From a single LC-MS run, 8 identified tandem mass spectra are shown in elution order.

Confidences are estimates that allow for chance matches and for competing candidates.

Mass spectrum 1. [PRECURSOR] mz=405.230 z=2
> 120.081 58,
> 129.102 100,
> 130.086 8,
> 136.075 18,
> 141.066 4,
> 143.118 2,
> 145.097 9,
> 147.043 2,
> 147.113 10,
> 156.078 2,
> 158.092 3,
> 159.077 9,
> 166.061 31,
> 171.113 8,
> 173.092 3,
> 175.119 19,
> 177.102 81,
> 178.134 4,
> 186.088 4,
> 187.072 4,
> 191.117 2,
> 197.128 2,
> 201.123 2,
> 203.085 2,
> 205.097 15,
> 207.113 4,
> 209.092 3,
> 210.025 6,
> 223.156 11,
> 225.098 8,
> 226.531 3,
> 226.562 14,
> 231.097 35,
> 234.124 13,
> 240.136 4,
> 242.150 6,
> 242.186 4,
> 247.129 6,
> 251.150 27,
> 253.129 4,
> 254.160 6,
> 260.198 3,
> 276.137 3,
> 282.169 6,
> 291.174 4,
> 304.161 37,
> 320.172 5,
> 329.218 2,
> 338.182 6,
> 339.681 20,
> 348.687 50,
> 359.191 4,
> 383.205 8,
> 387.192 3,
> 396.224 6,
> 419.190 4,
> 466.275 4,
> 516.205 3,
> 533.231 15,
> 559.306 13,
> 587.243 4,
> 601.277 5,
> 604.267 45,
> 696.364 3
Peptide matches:
1. IHSLKPD (0.90)
Molecular formula: C36H60N10O11
Share of listed intensity explained: 23%
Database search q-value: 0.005
Protein's organism: Fervidobacterium pennivorans
Peptide ends: one end was not made by the enzyme
Explained peaks:
| m/z | ion |
|---|---|
| 231.097 | y2 |
| 359.191 | y3 |
| 559.306 | y5 |
| 696.364 | y6 |
| 348.687 | y6^2+ |
| 251.150 | b2 |
| 338.182 | b3 |
| 339.681 | y6-H2O^2+ |
| 320.172 | b3-H2O |
| 223.156 | a2 |
| 396.224 | precursor-H2O^2+ |
| 329.218 | internal SLK |
| 466.275 | internal HSLK |

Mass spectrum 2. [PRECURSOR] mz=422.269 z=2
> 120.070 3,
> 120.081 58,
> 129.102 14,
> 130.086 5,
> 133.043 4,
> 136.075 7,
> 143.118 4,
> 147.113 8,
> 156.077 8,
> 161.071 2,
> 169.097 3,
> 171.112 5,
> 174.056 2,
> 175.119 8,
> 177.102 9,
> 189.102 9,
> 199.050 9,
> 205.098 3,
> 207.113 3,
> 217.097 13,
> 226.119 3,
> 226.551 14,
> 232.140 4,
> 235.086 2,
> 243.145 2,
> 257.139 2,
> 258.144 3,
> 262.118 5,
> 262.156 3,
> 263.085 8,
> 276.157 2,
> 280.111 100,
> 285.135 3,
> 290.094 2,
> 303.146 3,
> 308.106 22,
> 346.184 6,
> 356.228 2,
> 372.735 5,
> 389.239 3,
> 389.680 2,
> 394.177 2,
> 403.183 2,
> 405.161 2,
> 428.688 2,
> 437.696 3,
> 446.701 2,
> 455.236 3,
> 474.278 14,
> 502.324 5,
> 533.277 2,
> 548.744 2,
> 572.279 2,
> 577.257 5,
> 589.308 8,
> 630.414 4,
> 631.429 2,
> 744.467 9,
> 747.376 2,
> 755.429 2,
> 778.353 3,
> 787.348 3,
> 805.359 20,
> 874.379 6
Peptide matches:
1. VNKLLEK (0.90)
Molecular formula: C38H70N10O11
Share of listed intensity explained: 12%
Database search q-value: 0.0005
Protein's organism: Fervidobacterium pennivorans
Peptide ends: one end was not made by the enzyme
Explained peaks:
| m/z | ion |
|---|---|
| 147.113 | y1 |
| 276.157 | y2 |
| 389.239 | y3 |
| 502.324 | y4 |
| 630.414 | y5 |
| 744.467 | y6 |
| 372.735 | y6^2+ |
| 129.102 | y1-H2O |
| 130.086 | y1-NH3 |
| 258.144 | y2-H2O |

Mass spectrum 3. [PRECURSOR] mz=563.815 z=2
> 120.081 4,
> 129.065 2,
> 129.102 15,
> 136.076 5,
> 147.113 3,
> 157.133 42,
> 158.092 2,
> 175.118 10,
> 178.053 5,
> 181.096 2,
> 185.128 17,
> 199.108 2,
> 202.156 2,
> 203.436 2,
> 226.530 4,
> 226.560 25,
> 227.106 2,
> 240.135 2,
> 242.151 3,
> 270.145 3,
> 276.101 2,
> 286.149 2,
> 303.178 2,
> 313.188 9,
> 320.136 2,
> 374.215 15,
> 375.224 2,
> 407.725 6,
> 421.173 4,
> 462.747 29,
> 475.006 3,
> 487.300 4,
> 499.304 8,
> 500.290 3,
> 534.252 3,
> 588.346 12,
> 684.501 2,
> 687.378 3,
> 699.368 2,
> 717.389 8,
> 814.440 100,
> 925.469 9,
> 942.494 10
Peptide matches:
1. AIQPETIAQR (0.99)
Molecular formula: C48H83N15O16
Share of listed intensity explained: 72%
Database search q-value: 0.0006
Protein's organism: Fervidobacterium pennivorans
Peptide ends: one end was not made by the enzyme
Explained peaks:
| m/z | ion |
|---|---|
| 175.118 | y1 |
| 303.178 | y2 |
| 374.215 | y3 |
| 487.300 | y4 |
| 588.346 | y5 |
| 717.389 | y6 |
| 814.440 | y7 |
| 407.725 | y7^2+ |
| 942.494 | y8 |
| 185.128 | b2 |
| 313.188 | b3 |
| 158.092 | y1-NH3 |
| 286.149 | y2-NH3 |
| 925.469 | y8-NH3 |
| 462.747 | y8-H2O^2+ |
| 157.133 | a2 |
| 242.151 | internal IQ |

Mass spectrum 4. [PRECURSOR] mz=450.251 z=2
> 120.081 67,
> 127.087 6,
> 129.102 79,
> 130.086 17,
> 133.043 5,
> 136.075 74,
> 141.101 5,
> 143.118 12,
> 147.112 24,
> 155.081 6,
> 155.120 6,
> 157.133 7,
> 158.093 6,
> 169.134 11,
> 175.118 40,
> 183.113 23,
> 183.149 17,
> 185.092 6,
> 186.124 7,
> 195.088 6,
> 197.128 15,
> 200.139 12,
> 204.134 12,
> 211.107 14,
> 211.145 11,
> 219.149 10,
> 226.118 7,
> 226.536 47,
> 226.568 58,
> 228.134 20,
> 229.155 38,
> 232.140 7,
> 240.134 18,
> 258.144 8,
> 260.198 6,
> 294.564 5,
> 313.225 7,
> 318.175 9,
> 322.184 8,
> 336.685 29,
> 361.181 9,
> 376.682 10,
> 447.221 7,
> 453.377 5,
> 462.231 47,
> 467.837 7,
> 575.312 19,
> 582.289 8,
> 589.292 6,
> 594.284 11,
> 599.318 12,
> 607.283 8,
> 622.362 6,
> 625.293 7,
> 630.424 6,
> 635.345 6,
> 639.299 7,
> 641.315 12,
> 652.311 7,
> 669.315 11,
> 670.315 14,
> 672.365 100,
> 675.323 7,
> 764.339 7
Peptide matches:
1. INPLTGER (0.99)
Molecular formula: C38H66N12O13
Share of listed intensity explained: 27%
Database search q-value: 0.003
Peptide ends: one end was not made by the enzyme
Explained peaks:
| m/z | ion |
|---|---|
| 175.118 | y1 |
| 361.181 | y3 |
| 462.231 | y4 |
| 575.312 | y5 |
| 672.365 | y6 |
| 336.685 | y6^2+ |
| 228.134 | b2 |
| 158.093 | y1-NH3 |
| 211.107 | b2-NH3 |
| 200.139 | a2 |

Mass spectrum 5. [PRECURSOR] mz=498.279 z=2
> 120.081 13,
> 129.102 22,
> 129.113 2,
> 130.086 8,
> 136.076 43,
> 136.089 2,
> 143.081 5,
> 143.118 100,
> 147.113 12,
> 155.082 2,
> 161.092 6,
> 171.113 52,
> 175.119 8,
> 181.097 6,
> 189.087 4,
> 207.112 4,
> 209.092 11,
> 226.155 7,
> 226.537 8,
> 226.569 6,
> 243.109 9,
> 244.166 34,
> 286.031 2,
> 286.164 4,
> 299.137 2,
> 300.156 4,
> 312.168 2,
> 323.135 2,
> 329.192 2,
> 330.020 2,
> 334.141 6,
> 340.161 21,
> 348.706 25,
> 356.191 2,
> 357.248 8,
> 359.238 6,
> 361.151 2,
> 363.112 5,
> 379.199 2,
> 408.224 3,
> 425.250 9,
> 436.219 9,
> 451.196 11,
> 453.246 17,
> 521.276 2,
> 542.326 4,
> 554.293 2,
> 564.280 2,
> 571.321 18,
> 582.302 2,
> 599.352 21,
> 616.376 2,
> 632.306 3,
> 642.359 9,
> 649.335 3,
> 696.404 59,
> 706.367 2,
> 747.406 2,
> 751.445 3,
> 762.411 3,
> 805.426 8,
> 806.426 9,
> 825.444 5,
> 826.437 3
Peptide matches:
1. GIEPGGQLPK (0.99)
Molecular formula: C44H74N12O14
Share of listed intensity explained: 63%
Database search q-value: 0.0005
Protein's organism: Fervidobacterium pennivorans
Peptide ends: one end was not made by the enzyme
Explained peaks:
| m/z | ion |
|---|---|
| 147.113 | y1 |
| 244.166 | y2 |
| 357.248 | y3 |
| 542.326 | y5 |
| 599.352 | y6 |
| 696.404 | y7 |
| 348.706 | y7^2+ |
| 825.444 | y8 |
| 171.113 | b2 |
| 300.156 | b3 |
| 129.102 | y1-H2O |
| 130.086 | y1-NH3 |
| 226.155 | y2-H2O |
| 379.199 | b4-H2O |
| 436.219 | b5-H2O |
| 143.118 | a2 |
| 155.082 | internal PG |
| 243.109 | internal GGQ |
| 340.161 | internal PGGQ |
| 356.191 | internal GGQL |
| 453.246 | internal PGGQL |

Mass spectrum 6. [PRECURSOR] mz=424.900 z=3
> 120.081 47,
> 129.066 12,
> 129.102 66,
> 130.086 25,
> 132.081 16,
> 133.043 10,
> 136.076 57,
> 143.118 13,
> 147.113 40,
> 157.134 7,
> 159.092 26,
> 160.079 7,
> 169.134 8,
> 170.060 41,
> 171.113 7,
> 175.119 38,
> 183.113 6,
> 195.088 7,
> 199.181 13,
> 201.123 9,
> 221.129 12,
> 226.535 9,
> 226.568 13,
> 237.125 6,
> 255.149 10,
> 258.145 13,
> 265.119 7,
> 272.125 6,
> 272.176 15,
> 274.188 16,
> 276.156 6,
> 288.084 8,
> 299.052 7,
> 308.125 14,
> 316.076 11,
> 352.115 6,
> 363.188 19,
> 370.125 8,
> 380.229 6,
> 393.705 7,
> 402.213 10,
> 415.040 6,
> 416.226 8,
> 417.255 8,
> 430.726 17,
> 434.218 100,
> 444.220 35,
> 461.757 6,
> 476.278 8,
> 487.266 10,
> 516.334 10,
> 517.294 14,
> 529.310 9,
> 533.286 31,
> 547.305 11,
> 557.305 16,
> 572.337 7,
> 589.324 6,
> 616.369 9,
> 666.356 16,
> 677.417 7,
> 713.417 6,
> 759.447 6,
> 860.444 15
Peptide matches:
1. WIIGHTDRFK (0.99)
Molecular formula: C60H89N17O14
Share of listed intensity explained: 30%
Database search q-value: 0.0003
Protein's organism: Fervidobacterium pennivorans
Peptide ends: one end was not made by the enzyme
Explained peaks:
| m/z | ion |
|---|---|
| 147.113 | y1 |
| 666.356 | y5 |
| 402.213 | y6^2+ |
| 860.444 | y7 |
| 430.726 | y7^2+ |
| 487.266 | y8^2+ |
| 129.102 | y1-H2O |
| 130.086 | y1-NH3 |
| 547.305 | y4-H2O |
| 393.705 | y6-NH3^2+ |
| 589.324 | b5-H2O |
| 272.176 | a2 |
| 120.081 | Imm-F |
| 159.092 | Imm-W |

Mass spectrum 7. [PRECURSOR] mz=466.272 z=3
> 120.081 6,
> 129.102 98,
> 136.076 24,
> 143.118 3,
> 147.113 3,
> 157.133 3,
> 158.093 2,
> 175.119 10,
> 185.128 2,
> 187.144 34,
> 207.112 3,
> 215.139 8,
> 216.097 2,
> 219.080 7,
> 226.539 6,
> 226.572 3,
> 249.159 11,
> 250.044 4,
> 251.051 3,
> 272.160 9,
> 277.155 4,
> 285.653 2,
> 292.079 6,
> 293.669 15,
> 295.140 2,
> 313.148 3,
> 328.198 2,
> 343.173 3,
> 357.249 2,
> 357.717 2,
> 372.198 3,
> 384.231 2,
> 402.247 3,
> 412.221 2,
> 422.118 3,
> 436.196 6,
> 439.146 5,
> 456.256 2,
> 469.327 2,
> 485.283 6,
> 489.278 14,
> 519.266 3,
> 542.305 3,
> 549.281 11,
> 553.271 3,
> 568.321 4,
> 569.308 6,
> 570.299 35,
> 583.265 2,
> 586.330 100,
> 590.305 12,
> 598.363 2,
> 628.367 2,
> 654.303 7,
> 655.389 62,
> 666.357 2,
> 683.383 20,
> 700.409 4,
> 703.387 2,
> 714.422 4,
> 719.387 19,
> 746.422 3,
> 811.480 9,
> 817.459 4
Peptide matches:
1. ADRLNIKPSQVR (0.99)
Molecular formula: C59H105N21O18
Share of listed intensity explained: 47%
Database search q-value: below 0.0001
Protein's organism: Fervidobacterium pennivorans
Peptide ends: one end was not made by the enzyme
Explained peaks:
| m/z | ion |
|---|---|
| 175.119 | y1 |
| 402.247 | y3 |
| 489.278 | y4 |
| 586.330 | y5 |
| 293.669 | y5^2+ |
| 714.422 | y6 |
| 357.717 | y6^2+ |
| 343.173 | b3 |
| 456.256 | b4 |
| 570.299 | b5 |
| 285.653 | b5^2+ |
| 683.383 | b6 |
| 811.480 | b7 |
| 158.093 | y1-NH3 |
| 568.321 | y5-H2O |
| 569.308 | y5-NH3 |
| 553.271 | b5-NH3 |
| 666.357 | b6-NH3 |
| 542.305 | a5 |
| 655.389 | a6 |
| 295.140 | internal PSQ-H2O |
| 313.148 | internal PSQ |
| 412.221 | internal PSQV |

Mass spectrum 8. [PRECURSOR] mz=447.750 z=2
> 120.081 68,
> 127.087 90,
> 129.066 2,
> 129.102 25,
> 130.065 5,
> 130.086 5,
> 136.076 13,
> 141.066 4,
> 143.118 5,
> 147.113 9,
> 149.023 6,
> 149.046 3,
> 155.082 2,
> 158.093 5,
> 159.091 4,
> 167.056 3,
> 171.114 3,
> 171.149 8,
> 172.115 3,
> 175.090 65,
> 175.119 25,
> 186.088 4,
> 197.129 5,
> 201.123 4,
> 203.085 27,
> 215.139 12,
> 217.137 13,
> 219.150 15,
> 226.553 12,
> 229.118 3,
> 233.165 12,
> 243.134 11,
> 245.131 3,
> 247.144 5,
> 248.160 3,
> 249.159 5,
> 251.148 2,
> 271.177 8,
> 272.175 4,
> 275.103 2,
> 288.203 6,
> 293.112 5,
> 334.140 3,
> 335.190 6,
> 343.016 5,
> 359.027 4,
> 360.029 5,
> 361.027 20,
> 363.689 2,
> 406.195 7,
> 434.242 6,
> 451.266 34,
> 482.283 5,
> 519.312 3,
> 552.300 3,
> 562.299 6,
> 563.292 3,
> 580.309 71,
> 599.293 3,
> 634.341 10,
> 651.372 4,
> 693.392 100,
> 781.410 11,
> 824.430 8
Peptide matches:
1. IFDALSTK (0.85)
Molecular formula: C41H67N9O13
Share of listed intensity explained: 18%
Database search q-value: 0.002
Protein's organism: Fervidobacterium pennivorans
Peptide ends: one end was not made by the enzyme
Explained peaks:
| m/z | ion |
|---|---|
| 147.113 | y1 |
| 248.160 | y2 |
| 335.190 | y3 |
| 519.312 | y5 |
| 634.341 | y6 |
| 781.410 | y7 |
| 129.102 | y1-H2O |
| 130.086 | y1-NH3 |
| 233.165 | a2 |
| 120.081 | Imm-F |

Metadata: The specimen is from Fervidobacterium pennivorans DSM 9078. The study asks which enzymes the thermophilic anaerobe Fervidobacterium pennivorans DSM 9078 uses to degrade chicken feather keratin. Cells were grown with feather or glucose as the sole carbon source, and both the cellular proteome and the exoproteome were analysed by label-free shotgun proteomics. Recorded for this sample: strain: DSM 9078; genome: CP003260. Protease: trypsin. Instrument for these spectra: Orbitrap Exploris 480.